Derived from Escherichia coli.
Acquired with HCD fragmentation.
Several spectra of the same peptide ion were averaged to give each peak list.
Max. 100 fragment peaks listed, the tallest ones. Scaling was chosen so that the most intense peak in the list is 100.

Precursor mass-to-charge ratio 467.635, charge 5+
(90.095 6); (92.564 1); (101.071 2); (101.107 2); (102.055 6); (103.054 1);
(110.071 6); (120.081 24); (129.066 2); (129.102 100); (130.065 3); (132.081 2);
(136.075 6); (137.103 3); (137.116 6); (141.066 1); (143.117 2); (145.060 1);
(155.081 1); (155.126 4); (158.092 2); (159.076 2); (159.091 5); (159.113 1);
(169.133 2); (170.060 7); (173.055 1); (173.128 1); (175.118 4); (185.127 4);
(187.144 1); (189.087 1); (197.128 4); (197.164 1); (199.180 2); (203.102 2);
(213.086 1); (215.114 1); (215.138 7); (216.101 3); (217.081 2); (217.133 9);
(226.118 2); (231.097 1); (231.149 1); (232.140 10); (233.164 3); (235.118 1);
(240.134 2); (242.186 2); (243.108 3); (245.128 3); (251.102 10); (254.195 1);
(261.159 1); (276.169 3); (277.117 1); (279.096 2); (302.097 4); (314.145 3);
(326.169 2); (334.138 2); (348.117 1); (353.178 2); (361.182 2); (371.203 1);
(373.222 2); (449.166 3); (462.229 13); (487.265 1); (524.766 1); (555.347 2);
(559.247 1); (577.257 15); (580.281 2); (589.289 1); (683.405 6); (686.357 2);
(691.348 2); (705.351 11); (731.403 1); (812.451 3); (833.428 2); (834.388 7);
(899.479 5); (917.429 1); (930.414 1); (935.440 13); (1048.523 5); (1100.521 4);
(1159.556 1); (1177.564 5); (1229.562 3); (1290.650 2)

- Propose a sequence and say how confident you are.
  NQAFK(+8.01)NGEFIEITEKDTEGR
Confidence in the match: 0.99
Close rivals: none

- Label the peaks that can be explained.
  175.118 y1 +R
232.140 y2 +G
361.182 y3 +E
462.229 y4 +T
577.257 y5 +D
705.351 y6 +K
353.178 y6²⁺
834.388 y7 +E
935.440 y8 +T
1048.523 y9 +I
524.766 y9²⁺
1177.564 y10 +E
589.289 y10²⁺
1290.650 y11 +I
243.108 b2 +NQ
314.145 b3 +A
158.092 y1-NH3
559.247 y5-H2O
917.429 y8-H2O
1159.556 y10-H2O
691.348 b12-H2O²⁺
215.114 a2
334.138 int(GEF)
101.071 Q immonium
101.107 K immonium
102.055 E immonium
120.081 F immonium

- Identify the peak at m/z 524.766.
  m/z 524.766 is y9²⁺: the last 9 residues (ITEKDTEGR), charge 2+.

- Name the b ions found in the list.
  b2 and b3.

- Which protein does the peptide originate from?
  Alkyl hydroperoxide reductase C (ahpC, P0AE08), residues 13 to 32.